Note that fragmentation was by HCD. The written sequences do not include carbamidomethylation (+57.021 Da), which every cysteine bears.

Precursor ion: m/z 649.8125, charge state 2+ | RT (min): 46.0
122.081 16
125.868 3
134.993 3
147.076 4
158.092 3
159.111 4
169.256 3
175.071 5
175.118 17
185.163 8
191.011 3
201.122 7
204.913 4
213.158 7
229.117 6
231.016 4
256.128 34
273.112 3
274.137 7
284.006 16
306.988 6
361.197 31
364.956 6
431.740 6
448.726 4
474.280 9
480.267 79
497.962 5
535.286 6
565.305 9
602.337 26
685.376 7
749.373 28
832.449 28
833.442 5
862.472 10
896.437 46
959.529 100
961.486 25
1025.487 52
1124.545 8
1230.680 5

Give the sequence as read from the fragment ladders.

The neutral mass of the precursor (m/z 649.8125, 2+) is 1297.610 Da.

y series | from C-terminus | start H2O + H+ (19.018):
y1 175.118: +156.100 = R
y2 361.197: +186.079 = W
y3 474.280: +113.083 = L/I
y4 602.337: +128.057 = Q
y5 749.373: +147.036 = M(+15.99)
y6 896.437: +147.064 = F
y7 1025.487: +129.050 = E
y8 1124.545: +99.058 = V
What remains between the final y ion and the whole peptide (MH+)? 174.07 = a gap consistent with S + S

b series read N-terminus first; origin at a proton (1.007):
b2 175.071: +174.064 = a gap consistent with S + S
b3 274.137: +99.066 = V

These singly charged ions give only part of the sequence: <gap 174.064>VEFM(+15.99)QLWR. Any L could be I.

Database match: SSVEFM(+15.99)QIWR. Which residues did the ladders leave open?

The gap of 174.064 is SS, calculated 174.064.
Calculated mass 1297.613 Da; observed 1297.610 Da.

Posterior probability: 99%
Marked peaks: 175.12 (y1+), 361.20 (y2+), 474.28 (y3+), 602.34 (y4+), 749.37 (y5+), 896.44 (y6+), 448.73 (y6++), 1025.49 (y7+), 1124.55 (y8+), 175.07 (b2+), 274.14 (b3+), 158.09 (y1-NH3+), 685.38 (y5-CH4SO+), 961.49 (y7-CH4SO+), 256.13 (b3-H2O+), 147.08 (a2+), 201.12 (int VE-CO), 229.12 (int VE)